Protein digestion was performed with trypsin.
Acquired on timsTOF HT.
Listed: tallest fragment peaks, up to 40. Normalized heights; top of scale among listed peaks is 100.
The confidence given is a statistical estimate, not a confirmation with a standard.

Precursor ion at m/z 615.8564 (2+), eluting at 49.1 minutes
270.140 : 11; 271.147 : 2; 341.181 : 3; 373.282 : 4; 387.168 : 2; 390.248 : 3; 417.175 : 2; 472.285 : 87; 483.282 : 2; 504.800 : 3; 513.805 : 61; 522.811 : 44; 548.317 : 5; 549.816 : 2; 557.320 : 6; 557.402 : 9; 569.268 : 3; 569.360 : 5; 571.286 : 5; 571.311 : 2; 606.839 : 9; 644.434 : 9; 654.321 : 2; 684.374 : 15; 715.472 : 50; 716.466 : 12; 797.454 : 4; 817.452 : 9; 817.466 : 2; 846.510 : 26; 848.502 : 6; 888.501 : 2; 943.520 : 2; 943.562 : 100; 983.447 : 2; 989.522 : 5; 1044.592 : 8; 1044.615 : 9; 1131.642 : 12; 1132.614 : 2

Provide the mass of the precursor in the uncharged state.
From (m/z − 1.00728) × 2 we get 1229.698 Da.

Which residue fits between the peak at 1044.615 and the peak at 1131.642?
They sit 87.027 apart, and that matches serine (S) (residue mass 87.032).

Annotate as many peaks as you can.
373.282 -> y3 | 557.402 -> y5 | 644.434 -> y6 | 715.472 -> y7 | 846.510 -> y8 | 943.562 -> y9 | 472.285 -> y9++ | 1044.615 -> y10 | 522.811 -> y10++ | 1131.642 -> y11 | 513.805 -> y10-H2O++ | 557.320 -> y11-H2O++ | 270.140 -> b3-H2O | 569.268 -> b6-H2O | 387.168 -> internal PMAS

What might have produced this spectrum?
#1 VSTPMASALLLK, near certain

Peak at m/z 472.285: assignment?
The m/z 472.285 peak is y9++, meaning the last 9 residues (PMASALLLK), charge 2+.

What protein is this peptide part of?
Large ribosomal subunit protein uL11 (rpl11, A0ABY6HYH7), residues 69 to 80.

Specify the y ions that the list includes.
y3, y5, y6, y7, y8, y9, y10 and y11.